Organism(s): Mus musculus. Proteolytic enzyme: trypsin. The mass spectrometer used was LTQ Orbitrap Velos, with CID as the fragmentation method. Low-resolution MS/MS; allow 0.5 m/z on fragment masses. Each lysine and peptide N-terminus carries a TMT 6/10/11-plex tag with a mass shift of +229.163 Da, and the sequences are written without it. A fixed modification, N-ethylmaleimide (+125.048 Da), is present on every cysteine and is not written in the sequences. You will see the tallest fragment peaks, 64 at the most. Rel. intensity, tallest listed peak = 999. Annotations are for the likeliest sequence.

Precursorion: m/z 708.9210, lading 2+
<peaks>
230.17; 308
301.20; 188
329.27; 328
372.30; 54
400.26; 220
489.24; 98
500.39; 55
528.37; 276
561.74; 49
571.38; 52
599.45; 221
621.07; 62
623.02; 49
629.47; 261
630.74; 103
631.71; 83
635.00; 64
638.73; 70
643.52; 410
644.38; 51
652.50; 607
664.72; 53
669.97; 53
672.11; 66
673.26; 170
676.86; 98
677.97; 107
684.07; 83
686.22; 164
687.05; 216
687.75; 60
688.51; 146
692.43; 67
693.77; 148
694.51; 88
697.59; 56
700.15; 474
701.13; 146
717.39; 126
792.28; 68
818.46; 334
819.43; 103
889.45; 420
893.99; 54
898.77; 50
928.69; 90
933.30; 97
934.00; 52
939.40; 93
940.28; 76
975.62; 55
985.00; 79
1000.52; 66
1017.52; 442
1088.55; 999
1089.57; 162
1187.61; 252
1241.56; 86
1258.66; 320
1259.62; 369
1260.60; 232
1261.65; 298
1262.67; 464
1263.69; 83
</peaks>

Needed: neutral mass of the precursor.
First m/z − 1.00728, then × 2: 1415.827 Da.

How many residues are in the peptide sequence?
The peptide has 8 residues.

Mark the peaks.
301.20 a(1), 329.27 b(1), 372.30 a(2), 400.26 b(2), 489.24 y(2), 528.37 b(3), 571.38 a(4), 599.45 b(4), 643.52 b(7)(2+), 700.15 prec-18(2+), 717.39 y(3), 818.46 y(4), 819.43 y(4) isotope, 889.45 y(5), 1000.52 y(6)-17, 1017.52 y(6), 1088.55 y(7), 1089.57 y(7) isotope

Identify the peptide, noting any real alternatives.
VAQATCKL
Assignment confidence: 99%

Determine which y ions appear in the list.
y2, y3, y4, y5, y6 and y7.

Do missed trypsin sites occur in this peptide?
1 skipped, after K7.

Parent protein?
Hydroxymethylglutaryl-CoA lyase, mitochondrial (Hmgcl, P38060), residues 318 to 325.